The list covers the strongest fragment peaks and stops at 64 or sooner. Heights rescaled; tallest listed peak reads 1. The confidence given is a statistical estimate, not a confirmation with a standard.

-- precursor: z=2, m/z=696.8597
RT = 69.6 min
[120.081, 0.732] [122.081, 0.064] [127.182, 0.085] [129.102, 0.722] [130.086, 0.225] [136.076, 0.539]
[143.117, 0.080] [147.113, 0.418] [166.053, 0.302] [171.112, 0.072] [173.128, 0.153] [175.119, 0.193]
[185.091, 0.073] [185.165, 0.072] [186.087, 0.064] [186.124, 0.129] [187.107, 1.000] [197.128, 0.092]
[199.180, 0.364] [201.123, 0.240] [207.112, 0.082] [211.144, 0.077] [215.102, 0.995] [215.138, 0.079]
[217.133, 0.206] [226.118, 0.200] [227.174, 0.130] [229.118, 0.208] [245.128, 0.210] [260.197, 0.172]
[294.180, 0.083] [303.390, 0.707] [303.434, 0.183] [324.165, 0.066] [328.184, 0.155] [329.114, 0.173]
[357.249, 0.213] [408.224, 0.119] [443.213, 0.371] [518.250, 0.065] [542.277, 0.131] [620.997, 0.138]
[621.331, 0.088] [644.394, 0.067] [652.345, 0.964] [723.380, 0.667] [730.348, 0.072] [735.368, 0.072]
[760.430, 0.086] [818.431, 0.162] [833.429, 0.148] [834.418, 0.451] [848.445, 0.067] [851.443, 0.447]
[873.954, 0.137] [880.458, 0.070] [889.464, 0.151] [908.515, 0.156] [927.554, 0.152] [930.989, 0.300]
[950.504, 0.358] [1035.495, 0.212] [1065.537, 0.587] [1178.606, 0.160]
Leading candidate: DVLDVQAPFGGFK (secure)
PTMs: none | Monoisotopic mass: 1391.7085 Da | Backbone bonds with an ion: 9 of 12 | Neutral mass: 1391.705 Da | Termini: one end was not made by the enzyme
Fragment annotation: 120.081: imm(F), 129.102: y1-H2O, 130.086: y1-NH3, 147.113: y1, 187.107: a2, 201.123: internal LD-CO, 215.102: b2, 217.133: internal PF-CO, 229.118: internal LD, 245.128: internal PF, 294.180: y2, 328.184: b3, 408.224: y4, 443.213: b4, 542.277: b5, 652.345: y6, 723.380: y7, 834.418: y8-NH3, 851.443: y8, 950.504: y9, 1065.537: y10, 1178.606: y11

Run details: Cleavage enzyme: trypsin. Fragmented by HCD.